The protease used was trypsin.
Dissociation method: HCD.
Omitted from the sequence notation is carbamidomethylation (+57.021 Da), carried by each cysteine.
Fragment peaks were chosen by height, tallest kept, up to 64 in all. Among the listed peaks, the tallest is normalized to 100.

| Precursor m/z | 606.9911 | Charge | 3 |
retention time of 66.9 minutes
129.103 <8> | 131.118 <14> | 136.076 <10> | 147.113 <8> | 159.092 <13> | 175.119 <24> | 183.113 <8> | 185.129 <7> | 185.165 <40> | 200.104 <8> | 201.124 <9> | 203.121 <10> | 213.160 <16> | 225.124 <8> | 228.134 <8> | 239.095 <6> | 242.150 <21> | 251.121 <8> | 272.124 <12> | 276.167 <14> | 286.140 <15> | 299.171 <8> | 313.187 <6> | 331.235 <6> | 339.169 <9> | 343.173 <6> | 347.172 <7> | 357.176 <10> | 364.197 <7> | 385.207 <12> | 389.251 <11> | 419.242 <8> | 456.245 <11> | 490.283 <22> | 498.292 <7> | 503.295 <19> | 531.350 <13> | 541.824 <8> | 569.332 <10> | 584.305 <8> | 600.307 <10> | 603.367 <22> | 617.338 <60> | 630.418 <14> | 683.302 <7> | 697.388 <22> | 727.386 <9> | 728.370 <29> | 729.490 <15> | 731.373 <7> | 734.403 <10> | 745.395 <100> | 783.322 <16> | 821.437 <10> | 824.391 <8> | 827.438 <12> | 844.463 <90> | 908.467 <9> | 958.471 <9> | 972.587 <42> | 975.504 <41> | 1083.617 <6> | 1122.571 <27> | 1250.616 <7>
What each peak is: {"y1": 175.119, "int. LA": 185.129, "a2": 185.165, "int. AQ": 200.104, "b2": 213.160, "int. VQ": 228.134, "int. VGD": 272.124, "y2": 276.167, "int. GDL": 286.140, "int. LAQ": 313.187, "int. AQF": 347.172, "int. GDLA": 357.176, "y6-H2O 2+": 364.197, "b4": 385.207, "y3": 389.251, "b5": 498.292, "y4": 503.295, "b6": 569.332, "y5-NH3": 600.307, "y5": 617.338, "b7": 697.388, "y6-H2O": 727.386, "y6-NH3": 728.370, "y6": 745.395, "b8-NH3": 827.438, "b8": 844.463, "b9-NH3": 958.471, "b9": 975.504, "y9": 1122.571}
Putative peptide: IVGDLAQFMVQNNLTR
P(correct): 99%
Modified residues: none
Formula: C79H131N23O24S
Calculated mass: 1817.9458 Da
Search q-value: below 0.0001
Neutral mass: 1817.951 Da
Residues the ladder does not order: I1-V2, G3-D4
Probable co-eluting peptide: IQGWVVSLLAK, charge 2, m/z 607.37; its peaks: y1 147.113, b2 242.150, b3 299.171, y3 331.235, y5 531.350, y6 630.418, y7 729.490, y9 972.587